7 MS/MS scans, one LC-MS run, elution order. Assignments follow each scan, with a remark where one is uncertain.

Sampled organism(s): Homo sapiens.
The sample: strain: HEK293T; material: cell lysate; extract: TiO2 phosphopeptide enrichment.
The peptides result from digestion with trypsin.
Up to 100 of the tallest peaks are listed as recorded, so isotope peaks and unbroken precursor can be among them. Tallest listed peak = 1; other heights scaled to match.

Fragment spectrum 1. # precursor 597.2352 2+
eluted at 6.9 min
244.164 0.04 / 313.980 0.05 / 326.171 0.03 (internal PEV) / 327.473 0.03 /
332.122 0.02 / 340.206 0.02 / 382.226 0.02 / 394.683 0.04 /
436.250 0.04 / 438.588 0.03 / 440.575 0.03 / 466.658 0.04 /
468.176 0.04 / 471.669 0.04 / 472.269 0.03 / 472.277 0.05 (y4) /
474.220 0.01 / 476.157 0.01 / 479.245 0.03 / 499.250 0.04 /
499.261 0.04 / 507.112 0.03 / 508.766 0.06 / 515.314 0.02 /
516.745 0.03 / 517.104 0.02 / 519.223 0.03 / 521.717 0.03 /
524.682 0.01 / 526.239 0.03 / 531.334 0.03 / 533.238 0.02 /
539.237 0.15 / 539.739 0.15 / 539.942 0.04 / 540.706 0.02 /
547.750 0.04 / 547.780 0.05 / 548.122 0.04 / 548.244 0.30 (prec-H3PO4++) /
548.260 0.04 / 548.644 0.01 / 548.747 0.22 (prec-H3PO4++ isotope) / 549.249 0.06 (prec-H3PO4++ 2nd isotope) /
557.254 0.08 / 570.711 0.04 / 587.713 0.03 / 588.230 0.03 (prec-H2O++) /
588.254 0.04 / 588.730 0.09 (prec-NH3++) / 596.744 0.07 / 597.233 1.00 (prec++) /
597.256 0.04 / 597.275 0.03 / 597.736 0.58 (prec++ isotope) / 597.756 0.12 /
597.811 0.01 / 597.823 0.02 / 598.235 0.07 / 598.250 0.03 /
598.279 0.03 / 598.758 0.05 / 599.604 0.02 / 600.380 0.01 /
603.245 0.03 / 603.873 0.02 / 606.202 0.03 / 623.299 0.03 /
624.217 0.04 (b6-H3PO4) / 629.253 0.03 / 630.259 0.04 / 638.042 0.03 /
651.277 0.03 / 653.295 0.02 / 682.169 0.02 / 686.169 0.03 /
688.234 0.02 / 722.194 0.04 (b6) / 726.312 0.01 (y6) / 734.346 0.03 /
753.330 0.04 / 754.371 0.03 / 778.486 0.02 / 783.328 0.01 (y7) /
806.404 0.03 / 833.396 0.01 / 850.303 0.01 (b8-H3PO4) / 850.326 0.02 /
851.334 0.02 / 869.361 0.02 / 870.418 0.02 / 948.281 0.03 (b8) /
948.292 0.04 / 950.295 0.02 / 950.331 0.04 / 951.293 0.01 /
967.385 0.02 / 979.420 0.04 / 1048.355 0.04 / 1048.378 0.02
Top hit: S(ph)RSGSS(ph)PEVK, 55%; SRS(ph)GSS(ph)PEVK, 30%; SRSGS(ph)S(ph)PEVK, 5%; S(ph)RSGS(ph)SPEVK, 5%
The doubt is over which residue is modified.

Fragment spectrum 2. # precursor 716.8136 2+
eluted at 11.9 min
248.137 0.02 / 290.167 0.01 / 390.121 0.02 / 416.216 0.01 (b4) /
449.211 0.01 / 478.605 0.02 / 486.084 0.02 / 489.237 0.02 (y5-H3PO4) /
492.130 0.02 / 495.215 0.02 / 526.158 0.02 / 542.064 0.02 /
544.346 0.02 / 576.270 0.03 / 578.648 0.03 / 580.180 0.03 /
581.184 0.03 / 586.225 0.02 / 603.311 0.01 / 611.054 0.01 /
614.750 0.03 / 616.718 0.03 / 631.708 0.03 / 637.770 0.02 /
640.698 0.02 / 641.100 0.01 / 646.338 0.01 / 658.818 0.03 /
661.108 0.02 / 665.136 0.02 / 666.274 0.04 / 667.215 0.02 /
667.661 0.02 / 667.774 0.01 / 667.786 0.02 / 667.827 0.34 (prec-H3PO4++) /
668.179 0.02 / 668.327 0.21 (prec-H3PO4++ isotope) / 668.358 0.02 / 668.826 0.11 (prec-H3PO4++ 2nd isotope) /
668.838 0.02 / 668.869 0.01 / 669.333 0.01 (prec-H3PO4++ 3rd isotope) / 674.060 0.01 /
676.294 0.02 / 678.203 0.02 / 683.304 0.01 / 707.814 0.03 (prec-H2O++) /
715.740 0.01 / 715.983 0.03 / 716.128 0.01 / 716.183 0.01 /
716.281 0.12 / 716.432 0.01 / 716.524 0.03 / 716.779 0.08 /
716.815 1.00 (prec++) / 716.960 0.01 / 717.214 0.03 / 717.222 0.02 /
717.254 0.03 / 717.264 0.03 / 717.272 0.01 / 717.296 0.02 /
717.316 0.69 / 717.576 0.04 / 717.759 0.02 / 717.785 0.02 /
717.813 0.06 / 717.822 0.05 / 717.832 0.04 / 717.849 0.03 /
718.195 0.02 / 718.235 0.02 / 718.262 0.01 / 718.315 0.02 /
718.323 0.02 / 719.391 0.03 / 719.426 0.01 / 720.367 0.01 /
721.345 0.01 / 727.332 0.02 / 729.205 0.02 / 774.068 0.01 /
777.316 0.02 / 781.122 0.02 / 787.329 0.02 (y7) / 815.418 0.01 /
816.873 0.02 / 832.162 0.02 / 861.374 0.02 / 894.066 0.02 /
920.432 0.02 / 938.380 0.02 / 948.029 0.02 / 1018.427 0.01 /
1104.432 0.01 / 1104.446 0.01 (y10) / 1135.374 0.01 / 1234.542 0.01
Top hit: KAESTESIGS(ph)SEK, 45%; KAESTESIGSS(ph)EK, 40%; KAESTES(ph)IGSSEK, 5%
The doubt is over which residue is modified.

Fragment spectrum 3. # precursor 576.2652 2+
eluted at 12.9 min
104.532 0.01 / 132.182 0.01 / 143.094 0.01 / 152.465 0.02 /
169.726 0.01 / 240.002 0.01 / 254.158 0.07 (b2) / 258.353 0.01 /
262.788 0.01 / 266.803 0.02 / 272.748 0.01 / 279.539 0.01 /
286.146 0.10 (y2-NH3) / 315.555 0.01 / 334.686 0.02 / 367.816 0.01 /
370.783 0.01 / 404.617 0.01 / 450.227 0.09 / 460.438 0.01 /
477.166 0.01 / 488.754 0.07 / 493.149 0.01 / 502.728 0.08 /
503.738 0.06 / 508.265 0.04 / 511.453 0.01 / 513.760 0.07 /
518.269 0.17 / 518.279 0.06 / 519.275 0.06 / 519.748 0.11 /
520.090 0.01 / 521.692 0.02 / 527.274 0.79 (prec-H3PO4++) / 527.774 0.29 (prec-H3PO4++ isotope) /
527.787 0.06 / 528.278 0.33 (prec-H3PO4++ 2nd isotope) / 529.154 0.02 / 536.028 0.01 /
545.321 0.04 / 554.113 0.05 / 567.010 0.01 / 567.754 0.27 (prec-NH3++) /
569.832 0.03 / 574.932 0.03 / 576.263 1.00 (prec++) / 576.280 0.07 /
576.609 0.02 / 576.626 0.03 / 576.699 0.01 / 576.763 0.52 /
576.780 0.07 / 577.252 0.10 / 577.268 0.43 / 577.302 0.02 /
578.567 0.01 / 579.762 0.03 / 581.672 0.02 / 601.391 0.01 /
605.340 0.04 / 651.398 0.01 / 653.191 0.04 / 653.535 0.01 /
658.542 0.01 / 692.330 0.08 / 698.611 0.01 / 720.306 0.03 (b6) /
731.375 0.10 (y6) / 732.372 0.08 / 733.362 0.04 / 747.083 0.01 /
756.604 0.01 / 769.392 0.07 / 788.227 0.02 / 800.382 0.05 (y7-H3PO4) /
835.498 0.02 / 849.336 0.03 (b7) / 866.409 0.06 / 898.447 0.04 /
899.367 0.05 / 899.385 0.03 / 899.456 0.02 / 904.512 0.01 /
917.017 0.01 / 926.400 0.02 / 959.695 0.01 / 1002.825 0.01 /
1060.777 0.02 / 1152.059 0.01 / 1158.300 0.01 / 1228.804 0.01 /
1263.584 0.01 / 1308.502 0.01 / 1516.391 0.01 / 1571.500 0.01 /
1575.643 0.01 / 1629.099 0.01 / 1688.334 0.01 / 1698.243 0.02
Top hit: RPS(ph)GELEQR, 95%

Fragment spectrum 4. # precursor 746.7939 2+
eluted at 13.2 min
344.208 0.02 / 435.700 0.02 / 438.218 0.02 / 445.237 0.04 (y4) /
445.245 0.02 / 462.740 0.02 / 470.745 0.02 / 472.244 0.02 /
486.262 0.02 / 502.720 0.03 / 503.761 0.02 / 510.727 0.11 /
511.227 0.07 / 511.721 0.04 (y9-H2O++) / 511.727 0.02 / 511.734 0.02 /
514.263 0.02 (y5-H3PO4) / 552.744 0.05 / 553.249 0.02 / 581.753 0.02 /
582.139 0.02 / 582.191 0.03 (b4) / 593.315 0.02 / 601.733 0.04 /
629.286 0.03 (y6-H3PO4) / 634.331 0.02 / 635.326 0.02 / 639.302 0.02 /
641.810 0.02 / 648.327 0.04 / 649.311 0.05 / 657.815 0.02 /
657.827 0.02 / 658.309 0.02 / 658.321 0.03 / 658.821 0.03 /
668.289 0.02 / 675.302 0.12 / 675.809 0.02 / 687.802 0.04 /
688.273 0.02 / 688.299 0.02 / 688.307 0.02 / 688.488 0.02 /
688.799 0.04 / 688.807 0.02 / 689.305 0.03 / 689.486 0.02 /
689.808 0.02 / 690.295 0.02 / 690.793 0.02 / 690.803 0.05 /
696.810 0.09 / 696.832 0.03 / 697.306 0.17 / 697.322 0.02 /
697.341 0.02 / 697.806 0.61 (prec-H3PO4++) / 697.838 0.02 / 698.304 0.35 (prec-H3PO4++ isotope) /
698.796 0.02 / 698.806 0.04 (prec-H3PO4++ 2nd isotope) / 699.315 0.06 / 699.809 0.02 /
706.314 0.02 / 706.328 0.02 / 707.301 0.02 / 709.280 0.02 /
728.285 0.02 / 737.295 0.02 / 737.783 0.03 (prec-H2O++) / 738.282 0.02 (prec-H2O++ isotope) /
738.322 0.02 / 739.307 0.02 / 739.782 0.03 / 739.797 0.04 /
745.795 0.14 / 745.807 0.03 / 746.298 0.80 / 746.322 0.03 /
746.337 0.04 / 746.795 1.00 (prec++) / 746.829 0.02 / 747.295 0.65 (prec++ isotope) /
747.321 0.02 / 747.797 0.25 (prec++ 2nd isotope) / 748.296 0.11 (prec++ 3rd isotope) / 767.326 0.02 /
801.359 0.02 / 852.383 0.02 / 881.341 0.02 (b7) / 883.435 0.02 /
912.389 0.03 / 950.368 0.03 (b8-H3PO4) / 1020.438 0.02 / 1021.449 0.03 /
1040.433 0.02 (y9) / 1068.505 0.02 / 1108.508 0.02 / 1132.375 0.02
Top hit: RES(ph)EALDS(ph)PNSK, 95%

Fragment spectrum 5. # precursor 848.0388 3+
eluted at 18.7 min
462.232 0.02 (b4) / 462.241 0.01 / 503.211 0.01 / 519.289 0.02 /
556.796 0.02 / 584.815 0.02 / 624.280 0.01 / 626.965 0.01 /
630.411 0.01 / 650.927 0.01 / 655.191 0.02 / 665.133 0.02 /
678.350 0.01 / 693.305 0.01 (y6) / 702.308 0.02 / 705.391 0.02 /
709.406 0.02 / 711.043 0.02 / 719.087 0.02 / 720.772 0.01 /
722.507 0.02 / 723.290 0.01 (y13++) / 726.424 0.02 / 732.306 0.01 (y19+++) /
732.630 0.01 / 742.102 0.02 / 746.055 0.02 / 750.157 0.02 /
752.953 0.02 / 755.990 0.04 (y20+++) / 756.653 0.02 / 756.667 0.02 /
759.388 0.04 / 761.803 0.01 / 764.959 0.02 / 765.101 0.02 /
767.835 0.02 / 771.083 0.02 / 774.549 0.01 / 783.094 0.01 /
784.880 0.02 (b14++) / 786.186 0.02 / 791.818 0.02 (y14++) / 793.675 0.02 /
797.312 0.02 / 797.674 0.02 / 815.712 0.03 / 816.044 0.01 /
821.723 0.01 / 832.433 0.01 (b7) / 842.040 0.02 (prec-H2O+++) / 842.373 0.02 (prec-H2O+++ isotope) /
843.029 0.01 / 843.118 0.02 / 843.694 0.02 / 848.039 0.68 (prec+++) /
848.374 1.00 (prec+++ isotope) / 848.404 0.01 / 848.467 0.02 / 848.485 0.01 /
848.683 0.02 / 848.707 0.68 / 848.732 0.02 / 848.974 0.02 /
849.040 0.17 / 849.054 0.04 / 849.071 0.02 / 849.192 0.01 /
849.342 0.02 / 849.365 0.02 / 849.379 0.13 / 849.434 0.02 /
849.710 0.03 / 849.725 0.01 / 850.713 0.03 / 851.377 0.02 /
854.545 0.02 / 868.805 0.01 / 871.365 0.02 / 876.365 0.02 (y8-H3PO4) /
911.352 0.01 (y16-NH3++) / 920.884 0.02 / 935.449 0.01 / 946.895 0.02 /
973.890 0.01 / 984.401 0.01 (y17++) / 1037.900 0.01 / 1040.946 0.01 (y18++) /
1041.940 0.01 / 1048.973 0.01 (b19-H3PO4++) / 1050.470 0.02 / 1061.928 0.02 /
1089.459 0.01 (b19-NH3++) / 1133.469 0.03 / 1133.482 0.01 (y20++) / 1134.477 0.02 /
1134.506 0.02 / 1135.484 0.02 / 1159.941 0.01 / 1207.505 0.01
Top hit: YLANIEQQHGNSGRNS(ph)ESESNK, 60%; YLANIEQQHGNSGRNSES(ph)ESNK, 15%; YLANIEQQHGNS(ph)GRNSESESNK, 10%; YLANIEQQHGNSGRNSESES(ph)NK, 5%
The doubt is over which residue is modified.

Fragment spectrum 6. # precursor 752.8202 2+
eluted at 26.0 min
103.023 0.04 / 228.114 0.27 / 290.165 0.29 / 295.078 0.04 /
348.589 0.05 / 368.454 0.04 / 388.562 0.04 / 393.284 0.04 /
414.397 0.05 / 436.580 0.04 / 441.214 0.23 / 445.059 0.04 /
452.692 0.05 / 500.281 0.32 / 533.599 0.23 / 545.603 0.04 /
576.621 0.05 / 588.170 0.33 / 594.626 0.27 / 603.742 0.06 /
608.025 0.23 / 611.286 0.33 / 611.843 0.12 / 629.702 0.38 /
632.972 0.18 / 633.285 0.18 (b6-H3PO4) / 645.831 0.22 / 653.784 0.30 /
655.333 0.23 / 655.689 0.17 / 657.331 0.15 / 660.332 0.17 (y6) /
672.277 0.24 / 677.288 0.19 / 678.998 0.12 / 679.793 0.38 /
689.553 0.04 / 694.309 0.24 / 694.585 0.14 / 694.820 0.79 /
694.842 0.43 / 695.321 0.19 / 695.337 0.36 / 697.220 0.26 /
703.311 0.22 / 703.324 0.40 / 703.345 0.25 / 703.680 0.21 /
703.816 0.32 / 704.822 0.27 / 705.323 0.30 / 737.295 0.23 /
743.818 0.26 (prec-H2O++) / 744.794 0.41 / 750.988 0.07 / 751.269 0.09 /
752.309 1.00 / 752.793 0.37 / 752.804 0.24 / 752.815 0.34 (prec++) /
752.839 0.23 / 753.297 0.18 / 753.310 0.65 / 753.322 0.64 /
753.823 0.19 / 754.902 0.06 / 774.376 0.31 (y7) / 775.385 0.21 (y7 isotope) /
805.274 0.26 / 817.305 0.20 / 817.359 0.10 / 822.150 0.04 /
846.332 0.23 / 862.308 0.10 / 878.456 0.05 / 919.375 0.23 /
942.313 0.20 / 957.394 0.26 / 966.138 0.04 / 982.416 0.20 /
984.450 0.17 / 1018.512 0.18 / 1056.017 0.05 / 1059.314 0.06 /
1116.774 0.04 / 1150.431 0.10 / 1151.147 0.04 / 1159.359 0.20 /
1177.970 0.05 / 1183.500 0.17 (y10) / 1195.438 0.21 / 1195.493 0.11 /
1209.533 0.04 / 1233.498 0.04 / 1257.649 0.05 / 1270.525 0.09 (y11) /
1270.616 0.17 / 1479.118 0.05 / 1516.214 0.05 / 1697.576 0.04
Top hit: FSSS(ph)IENSDSPVR, 85%; FSS(ph)SIENSDSPVR, 5%
The doubt is over which residue is modified.

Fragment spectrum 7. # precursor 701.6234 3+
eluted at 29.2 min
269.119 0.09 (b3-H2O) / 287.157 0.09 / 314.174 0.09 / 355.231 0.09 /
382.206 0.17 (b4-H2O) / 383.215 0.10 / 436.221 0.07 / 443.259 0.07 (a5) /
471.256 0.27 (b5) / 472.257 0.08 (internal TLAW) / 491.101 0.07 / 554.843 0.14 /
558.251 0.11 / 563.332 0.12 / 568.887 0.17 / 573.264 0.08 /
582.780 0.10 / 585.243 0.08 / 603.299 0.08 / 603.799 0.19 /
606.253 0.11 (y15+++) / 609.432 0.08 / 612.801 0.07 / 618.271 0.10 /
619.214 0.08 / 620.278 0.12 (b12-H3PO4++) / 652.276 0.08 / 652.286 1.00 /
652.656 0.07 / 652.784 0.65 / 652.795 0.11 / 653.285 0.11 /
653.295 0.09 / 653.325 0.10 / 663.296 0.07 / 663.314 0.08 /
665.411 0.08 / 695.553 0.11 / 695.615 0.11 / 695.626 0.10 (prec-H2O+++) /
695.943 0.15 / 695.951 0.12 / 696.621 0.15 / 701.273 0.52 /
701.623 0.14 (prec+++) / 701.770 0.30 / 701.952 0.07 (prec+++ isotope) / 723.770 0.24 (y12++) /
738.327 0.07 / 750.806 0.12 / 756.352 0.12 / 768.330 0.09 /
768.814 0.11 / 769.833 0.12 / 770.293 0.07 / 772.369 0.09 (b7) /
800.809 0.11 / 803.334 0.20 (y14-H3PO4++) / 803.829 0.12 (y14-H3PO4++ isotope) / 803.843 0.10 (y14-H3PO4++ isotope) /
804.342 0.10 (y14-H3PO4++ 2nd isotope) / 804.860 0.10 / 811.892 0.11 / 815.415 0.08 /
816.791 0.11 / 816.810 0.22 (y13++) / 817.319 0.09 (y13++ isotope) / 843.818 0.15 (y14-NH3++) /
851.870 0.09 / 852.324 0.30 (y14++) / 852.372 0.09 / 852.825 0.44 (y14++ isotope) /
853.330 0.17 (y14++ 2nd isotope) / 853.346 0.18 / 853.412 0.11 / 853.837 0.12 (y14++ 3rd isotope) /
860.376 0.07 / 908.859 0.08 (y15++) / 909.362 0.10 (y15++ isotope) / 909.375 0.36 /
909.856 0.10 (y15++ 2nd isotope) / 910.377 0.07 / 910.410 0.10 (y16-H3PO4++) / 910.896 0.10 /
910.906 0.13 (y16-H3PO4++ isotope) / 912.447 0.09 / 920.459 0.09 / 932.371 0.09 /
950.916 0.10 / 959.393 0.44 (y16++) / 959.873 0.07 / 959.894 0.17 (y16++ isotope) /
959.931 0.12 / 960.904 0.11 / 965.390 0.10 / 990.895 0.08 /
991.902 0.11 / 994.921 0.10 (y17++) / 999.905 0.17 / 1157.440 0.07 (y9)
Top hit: NATLAWDSSHSS(ph)IQNS(ph)PK, 55%; NATLAWDSSHS(ph)SIQNS(ph)PK, 35%
The doubt is over which residue is modified.